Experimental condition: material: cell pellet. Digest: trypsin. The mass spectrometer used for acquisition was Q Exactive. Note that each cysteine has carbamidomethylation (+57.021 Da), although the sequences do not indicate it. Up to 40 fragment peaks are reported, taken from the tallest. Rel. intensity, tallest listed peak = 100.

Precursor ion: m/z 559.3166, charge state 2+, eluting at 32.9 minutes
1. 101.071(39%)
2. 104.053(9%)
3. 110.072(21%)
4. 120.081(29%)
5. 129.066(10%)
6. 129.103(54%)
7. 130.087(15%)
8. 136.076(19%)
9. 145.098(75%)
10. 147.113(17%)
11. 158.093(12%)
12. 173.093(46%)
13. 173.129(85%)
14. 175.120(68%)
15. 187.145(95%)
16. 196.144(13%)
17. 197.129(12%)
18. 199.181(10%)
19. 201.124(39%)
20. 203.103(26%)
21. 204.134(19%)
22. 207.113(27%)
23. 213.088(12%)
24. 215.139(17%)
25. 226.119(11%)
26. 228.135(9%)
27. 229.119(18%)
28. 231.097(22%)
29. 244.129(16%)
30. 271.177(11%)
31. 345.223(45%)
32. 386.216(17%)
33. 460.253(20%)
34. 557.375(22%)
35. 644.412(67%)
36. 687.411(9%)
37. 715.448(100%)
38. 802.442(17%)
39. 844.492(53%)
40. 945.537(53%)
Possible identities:
1. TATEASGVIIR [confident, 99%]
PTMs: none
Chemical formula: C47H84N14O17
Share of listed intensity explained: 47%
Cleavages seen: 6 of 10
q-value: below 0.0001
Measured neutral mass: 1116.619 Da
Explained peaks:
| m/z | ion |
|---|---|
| 145.098 | a2 |
| 158.093 | y1-NH3 |
| 173.093 | b2 |
| 175.120 | y1 |
| 203.103 | int. TE-CO |
| 213.088 | int. TE-H2O |
| 226.119 | int. SGV-H2O |
| 231.097 | int. TE |
| 244.129 | int. SGV |
| 271.177 | y2-NH3 |
| 557.375 | y5 |
| 644.412 | y6 |
| 715.448 | y7 |
| 844.492 | y8 |
| 945.537 | y9 |